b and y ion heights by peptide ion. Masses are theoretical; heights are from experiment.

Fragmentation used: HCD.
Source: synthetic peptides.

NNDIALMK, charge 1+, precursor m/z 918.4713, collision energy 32
147.11	10 [y1]
229.09	23 [b2]
278.15	11 [y2]
344.12	52 [b3]
391.24	28 [y3]
457.20	31 [b4]
462.27	40 [y4]
528.24	100 [b5]
575.36	11 [y5]
641.33	53 [b6]
772.37	5 [b7]

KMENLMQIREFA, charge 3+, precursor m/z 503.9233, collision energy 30
237.12	5 [y2]
260.14	3 [b2]
374.18	2 [b6++]
382.21	2 [y6++]
389.19	3 [b3]
503.23	23 [b4]
522.27	21 [y4]
572.80	6 [b9++]
616.31	84 [b5]
635.35	51 [y5]
637.32	23 [b10++]
710.86	9 [b11++]
747.35	20 [b6]
763.41	100 [y6]
875.41	6 [b7]
894.45	11 [y7]

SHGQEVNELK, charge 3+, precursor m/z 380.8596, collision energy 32
147.11	44 [y1]
225.10	100 [b2]
260.20	57 [y2]
282.12	25 [b3]
410.18	60 [b4]
503.28	82 [y4]
539.22	94 [b5]
602.35	16 [y5]

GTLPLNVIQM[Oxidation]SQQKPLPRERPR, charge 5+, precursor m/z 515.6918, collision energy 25
159.08	11 [b2]
175.12	4 [y1]
272.16	4 [b3]
369.21	3 [b4]
497.95	5 [y12+++]
510.81	8 [y8++]
546.97	16 [y13+++]
589.65	100 [y14+++]
596.34	11 [b6]
627.35	71 [y15+++]
660.37	23 [y16+++]
673.38	5 [b18+++]
695.41	11 [b7]
698.38	37 [y17+++]
716.39	5 [b19+++]
736.08	12 [y18+++]
746.43	8 [y12++]
819.95	3 [y13++]

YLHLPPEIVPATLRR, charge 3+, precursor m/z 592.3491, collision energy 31
175.12	6 [y1]
273.18	1 [y4++]
277.15	1 [b2]
331.22	1 [y2]
357.22	7 [y6++]
361.21	1 [b6++]
406.76	1 [y7++]
414.21	33 [b3]
425.73	1 [b7++]
444.30	1 [y3]
463.30	2 [y8++]
482.27	1 [b8++]
527.30	8 [b4]
527.82	1 [y9++]
545.35	1 [y4]
576.35	10 [y10++]
624.87	100 [y11++]
681.42	17 [y12++]
713.44	6 [y6]
749.95	5 [y13++]
812.51	1 [y7]
850.45	1 [b7]
963.53	1 [b8]
1054.64	1 [y9]
1062.60	1 [b9]
1151.69	1 [y10]
1248.74	1 [y11]

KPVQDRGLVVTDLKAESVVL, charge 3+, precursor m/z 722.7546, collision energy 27
132.10	58 [y1]
226.15	13 [b2]
231.17	72 [y2]
325.22	6 [b3]
447.76	7 [b8++]
497.30	32 [b9++]
546.83	28 [b10++]
568.31	7 [b5]
597.35	17 [b11++]
617.35	17 [y6]
654.87	59 [b12++]
711.41	78 [b13++]
775.46	42 [b14++]
810.98	22 [b15++]
875.50	32 [b16++]
968.55	100 [b18++]
993.58	10 [b9]
1018.08	45 [b19++]
1019.58	41 [y19++]

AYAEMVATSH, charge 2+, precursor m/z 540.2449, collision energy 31
156.08	30 [y1]
235.11	100 [b2]
243.11	32 [y2]
257.63	1 [y5++]
306.14	31 [b3]
323.15	4 [y6++]
344.16	34 [y3]
387.68	1 [y7++]
415.19	53 [y4]
423.19	1 [y8++]
435.19	11 [b4]
504.73	3 [y9++]
514.26	38 [y5]
566.23	4 [b5]
645.30	43 [y6]
665.30	1 [b6]
774.35	33 [y7]
845.38	72 [y8]
1008.45	1 [y9]

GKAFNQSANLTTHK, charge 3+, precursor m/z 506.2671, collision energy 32
147.11	28 [y1]
186.12	59 [b2]
243.64	4 [y4++]
257.16	16 [b3]
259.64	8 [b5++]
284.17	44 [y2]
300.18	9 [y5++]
323.67	15 [b6++]
357.20	17 [y6++]
367.19	14 [b7++]
385.22	28 [y3]
392.72	12 [y7++]
402.70	3 [b8++]
404.23	19 [b4]
436.24	11 [y8++]
459.73	4 [b9++]
486.27	100 [y4]
516.27	4 [b10++]
518.27	17 [b5]
557.29	23 [y10++]
599.35	51 [y5]
630.82	15 [y11++]
646.33	21 [b6]
666.34	39 [y12++]
685.84	3 [b13++]
713.39	95 [y6]
733.36	20 [b7]
784.43	49 [y7]
804.40	17 [b8]
871.46	40 [y8]
918.44	18 [b9]
999.52	5 [y9]

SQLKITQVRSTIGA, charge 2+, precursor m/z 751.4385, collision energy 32
216.10	91 [b2]
329.18	28 [b3]
457.28	7 [b4]
570.36	28 [b5]
571.34	7 [b10++]
587.35	24 [y11++]
604.34	12 [y6]
643.89	12 [y12++]
678.40	9 [b12++]
703.41	12 [y7]
706.91	5 [b13++]
831.47	17 [y8]
932.52	100 [y9]
1045.60	81 [y10]
1173.69	39 [y11]
1286.78	18 [y12]

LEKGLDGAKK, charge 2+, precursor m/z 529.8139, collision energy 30
147.11	75 [y1]
243.13	30 [b2]
403.27	25 [y4]
408.75	100 [y8++]
473.27	44 [y9++]
656.36	20 [b6]
688.40	83 [y7]
816.49	64 [y8]
912.51	21 [b9]
945.54	11 [y9]

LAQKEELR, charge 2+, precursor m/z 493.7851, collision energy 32
175.12	52 [y1]
288.20	39 [y2]
401.72	48 [y6++]
437.24	77 [y7++]
546.29	49 [y4]
674.38	98 [y5]
802.44	100 [y6]

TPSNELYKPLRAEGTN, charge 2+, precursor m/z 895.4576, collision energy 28
199.11	8 [b2]
400.18	8 [b4]
529.23	24 [b5]
642.31	23 [b6]
647.31	5 [y6]
685.88	6 [b12++]
750.40	22 [b13++]
752.89	12 [y13++]
778.91	7 [b14++]
796.41	32 [y14++]
805.37	14 [b7]
829.43	9 [b15++]
844.93	50 [y15++]
857.45	100 [y8]
933.47	21 [b8]
985.54	43 [y9]
1148.61	43 [y10]
1261.69	19 [y11]
1390.73	4 [y12]
1504.78	4 [y13]
1591.81	8 [y14]